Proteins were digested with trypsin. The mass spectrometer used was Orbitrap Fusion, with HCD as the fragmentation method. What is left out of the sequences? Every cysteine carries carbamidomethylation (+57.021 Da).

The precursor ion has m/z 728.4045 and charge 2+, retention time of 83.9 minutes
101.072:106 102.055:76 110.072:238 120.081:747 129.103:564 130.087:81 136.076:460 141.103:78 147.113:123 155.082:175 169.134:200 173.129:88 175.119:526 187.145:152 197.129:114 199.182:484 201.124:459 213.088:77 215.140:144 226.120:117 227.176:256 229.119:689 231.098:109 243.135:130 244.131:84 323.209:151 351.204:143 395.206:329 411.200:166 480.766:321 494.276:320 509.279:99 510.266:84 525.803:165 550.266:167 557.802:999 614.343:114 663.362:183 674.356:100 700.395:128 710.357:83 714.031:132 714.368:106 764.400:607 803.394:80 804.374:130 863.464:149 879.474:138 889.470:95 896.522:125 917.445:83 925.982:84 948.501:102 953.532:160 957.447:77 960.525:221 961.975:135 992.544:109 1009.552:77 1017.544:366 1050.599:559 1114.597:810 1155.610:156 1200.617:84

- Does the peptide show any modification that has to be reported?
  Yes, namely oxidation on M11.

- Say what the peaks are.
  y10(2+) 557.802 | y10 1114.597 | b2 229.119 | y6 764.400 | y10-64 1050.599 | y1 175.119 | a2 201.124 | y9 1017.544 | y8(2+) 480.766 | y8 960.525 | y4 550.266 | y10-64(2+) 525.803 | y7 863.464 | internal PGPV 351.204 | y8-64 896.522 | y11(2+) 614.343 | y9(2+) 509.279 | imm E 102.055

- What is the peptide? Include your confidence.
  DLLPGPVTLVM[Oxidation]ER
Match probability: 0.99

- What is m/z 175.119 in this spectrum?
  The ion observed at m/z 175.119 is y1. It represents the last residue (R), charge 1+.

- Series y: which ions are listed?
  y1, y4, y6, y7, y8, y9, y10 and y11.